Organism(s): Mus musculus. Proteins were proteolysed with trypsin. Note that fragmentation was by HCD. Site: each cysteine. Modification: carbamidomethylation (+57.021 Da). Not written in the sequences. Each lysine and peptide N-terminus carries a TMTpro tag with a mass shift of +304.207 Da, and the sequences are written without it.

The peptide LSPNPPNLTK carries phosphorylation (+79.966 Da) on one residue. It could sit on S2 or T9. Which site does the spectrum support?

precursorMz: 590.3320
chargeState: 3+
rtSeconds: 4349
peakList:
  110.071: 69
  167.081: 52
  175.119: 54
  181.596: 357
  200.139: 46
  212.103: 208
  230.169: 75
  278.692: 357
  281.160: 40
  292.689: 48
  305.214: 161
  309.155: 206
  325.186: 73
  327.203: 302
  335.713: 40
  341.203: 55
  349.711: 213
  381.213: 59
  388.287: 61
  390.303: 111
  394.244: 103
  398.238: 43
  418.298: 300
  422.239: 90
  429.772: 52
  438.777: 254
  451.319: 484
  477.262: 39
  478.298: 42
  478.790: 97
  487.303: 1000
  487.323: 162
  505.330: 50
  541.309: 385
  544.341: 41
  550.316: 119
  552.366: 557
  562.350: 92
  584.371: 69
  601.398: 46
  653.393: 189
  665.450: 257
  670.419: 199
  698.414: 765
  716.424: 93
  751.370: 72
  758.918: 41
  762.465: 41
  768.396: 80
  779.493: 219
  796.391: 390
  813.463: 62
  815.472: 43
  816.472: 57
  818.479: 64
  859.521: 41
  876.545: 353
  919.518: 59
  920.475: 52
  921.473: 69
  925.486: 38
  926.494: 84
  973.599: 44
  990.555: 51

y6++ at 487.303, y2+ at 552.366 and b4+ at 796.391 will fit S2 but will not fit T9. Localized to S2: LS(ph)PNPPNLTK.

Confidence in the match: confident, 99%
Fragment annotation: 487.303 -> y6++; 698.414 -> b4-H3PO4+; 552.366 -> y2+; 451.319 -> y1+; 796.391 -> b4+; 876.545 -> y5+; 418.298 -> b1+; 665.450 -> y3+; 438.777 -> y5++; 779.493 -> y4+; 212.103 -> PN internal; 309.155 -> PNP internal; 487.323 -> b2-H3PO4+; 305.214 -> whole tag; 390.303 -> a1+; 478.790 -> y6-NH3++; 422.239 -> PPNL internal; 768.396 -> a4+; 325.186 -> PNL internal; 584.371 -> b3-H3PO4+; 429.772 -> y5-H2O++; 973.599 -> y6+; 478.298 -> y6-H2O++; 859.521 -> y5-NH3+; 762.465 -> y4-NH3+